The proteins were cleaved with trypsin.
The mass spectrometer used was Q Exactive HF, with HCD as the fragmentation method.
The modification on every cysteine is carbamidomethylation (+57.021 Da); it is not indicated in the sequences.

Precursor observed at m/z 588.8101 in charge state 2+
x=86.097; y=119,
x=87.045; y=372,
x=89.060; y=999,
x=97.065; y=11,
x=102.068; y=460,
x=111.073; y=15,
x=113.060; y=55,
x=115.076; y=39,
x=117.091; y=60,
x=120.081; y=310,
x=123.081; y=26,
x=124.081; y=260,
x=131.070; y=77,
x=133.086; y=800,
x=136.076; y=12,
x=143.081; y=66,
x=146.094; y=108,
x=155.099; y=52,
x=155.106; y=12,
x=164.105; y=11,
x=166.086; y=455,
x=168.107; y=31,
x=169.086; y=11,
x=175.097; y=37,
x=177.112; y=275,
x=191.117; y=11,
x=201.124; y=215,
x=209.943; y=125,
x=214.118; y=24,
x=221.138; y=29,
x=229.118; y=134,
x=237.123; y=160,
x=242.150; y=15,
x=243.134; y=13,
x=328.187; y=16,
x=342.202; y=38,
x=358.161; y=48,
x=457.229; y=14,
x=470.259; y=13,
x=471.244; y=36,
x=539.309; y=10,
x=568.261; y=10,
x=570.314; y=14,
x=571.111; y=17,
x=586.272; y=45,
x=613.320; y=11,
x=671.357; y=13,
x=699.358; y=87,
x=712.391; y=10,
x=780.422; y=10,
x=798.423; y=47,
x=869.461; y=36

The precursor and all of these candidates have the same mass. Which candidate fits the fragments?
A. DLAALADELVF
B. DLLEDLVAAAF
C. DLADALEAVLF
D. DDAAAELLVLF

It's B: DLLEDLVAAAF. For the b and y ions, the match counts are 2 for A, 9 for B, 2 for C and 1 for D.

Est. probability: 99%
Explained peaks:
ion	m/z
y1	166.086
imm(F)	120.081
a2	201.124
y2	237.123
b2	229.118
imm(L/I)	86.097
b6	699.358
int(LED)	358.161
b7	798.423
b5	586.272
b3	342.202
b4	471.244
b8	869.461
int(AAA)	214.118
int(DLV)	328.187
int(VAA)	242.150
int(EDLV)	457.229
a6	671.357
b5-H2O	568.261